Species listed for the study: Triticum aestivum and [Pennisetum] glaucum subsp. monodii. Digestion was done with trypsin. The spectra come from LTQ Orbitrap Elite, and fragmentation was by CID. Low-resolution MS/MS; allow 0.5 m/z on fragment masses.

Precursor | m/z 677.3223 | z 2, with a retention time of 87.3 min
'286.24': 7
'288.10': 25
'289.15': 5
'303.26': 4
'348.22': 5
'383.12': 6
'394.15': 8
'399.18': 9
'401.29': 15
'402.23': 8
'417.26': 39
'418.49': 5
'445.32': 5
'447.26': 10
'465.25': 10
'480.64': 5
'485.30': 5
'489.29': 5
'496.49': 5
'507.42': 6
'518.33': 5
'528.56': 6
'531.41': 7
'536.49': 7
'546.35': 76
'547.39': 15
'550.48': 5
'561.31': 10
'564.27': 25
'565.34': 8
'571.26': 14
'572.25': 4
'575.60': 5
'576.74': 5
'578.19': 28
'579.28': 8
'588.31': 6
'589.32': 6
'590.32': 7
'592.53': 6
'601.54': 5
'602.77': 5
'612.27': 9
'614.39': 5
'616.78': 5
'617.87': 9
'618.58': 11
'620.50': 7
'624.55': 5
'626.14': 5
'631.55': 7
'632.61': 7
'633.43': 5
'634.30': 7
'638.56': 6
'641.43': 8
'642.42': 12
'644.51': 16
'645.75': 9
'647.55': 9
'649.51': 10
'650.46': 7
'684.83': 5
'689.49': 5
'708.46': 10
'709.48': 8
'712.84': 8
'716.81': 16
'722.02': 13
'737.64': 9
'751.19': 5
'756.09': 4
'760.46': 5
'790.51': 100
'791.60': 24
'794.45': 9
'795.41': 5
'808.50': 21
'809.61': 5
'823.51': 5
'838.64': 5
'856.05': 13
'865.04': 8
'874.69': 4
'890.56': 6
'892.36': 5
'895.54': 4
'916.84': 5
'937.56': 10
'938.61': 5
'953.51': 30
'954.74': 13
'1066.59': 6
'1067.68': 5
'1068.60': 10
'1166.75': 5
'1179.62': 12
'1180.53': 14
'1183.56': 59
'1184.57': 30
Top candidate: AVDDYLMEEIR 99%
Chemical formula: C58H92N14O21S
Calculated mass: 1352.6282 Da
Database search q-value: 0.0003
Stretches of unproven order: A1-V2, L6-M7
Annotated peaks: b(3) (286.24); b(4)-H2O (383.12); b(4) (401.29); y(3) (417.26); y(4) (546.35); y(4) iso1 (547.39); b(5) (564.27); b(5) iso1 (565.34); y(6) (790.51); y(6) iso1 (791.60); b(7) (808.50); b(7) iso1 (809.61); b(8) (937.56); b(8) iso1 (938.61); y(7) (953.51); b(9) (1066.59); b(9) iso1 (1067.68); y(8) (1068.60); b(10) (1179.62); y(9) (1183.56); y(9) iso1 (1184.57)